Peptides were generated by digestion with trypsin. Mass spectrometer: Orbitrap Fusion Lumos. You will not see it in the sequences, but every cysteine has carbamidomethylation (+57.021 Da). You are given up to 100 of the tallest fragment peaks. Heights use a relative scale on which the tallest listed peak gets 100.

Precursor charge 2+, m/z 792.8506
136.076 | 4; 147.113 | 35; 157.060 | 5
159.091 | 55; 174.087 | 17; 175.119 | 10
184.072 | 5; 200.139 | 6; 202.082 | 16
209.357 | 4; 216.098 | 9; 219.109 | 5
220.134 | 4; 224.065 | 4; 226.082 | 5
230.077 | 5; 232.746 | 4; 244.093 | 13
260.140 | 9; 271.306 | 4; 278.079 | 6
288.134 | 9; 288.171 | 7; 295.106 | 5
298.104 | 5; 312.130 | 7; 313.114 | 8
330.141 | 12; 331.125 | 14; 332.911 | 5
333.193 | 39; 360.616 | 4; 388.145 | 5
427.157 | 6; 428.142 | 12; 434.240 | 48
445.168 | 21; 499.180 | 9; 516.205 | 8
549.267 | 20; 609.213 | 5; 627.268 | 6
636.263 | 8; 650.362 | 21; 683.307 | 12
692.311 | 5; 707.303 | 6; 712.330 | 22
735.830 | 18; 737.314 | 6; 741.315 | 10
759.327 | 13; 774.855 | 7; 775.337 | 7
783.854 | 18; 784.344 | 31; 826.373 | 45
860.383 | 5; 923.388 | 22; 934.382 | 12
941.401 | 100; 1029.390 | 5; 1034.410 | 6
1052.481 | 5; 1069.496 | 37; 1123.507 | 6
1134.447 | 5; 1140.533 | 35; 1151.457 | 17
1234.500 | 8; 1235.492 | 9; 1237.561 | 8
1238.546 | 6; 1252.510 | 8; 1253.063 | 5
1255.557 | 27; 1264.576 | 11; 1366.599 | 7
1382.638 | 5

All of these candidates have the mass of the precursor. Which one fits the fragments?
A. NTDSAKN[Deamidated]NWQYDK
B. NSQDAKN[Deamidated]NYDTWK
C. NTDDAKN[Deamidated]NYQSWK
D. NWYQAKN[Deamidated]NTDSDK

B

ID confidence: near certain, 98%
What each peak is:
* 147.113 = y1
* 333.193 = y2
* 434.240 = y3
* 549.267 = y4
* 712.330 = y5
* 826.373 = y6
* 941.401 = y7
* 1069.496 = y8
* 1140.533 = y9
* 1255.557 = y10
* 692.311 = y11++
* 735.830 = y12++
* 202.082 = b2
* 330.141 = b3
* 445.168 = b4
* 516.205 = b5
* 759.327 = b7
* 1151.457 = b10
* 1252.510 = b11
* 923.388 = y7-H2O
* 1123.507 = y9-NH3
* 1366.599 = y11-NH3
* 683.307 = y11-H2O++
* 184.072 = b2-H2O
* 312.130 = b3-H2O
* 313.114 = b3-NH3
* 427.157 = b4-H2O
* 428.142 = b4-NH3
* 499.180 = b5-NH3
* 627.268 = b6-NH3
* 741.315 = b7-H2O
* 1234.500 = b11-H2O
* 1235.492 = b11-NH3
* 174.087 = a2
* 784.344 = parent-NH3++
* 200.139 = internal AK
* 216.098 = internal SQ
* 230.077 = internal N[Deamidated]N
* 244.093 = internal QD
* 260.140 = internal TW-CO
* 288.134 = internal TW
* 331.125 = internal SQD
* 136.076 = imm(Y)
* 159.091 = imm(W)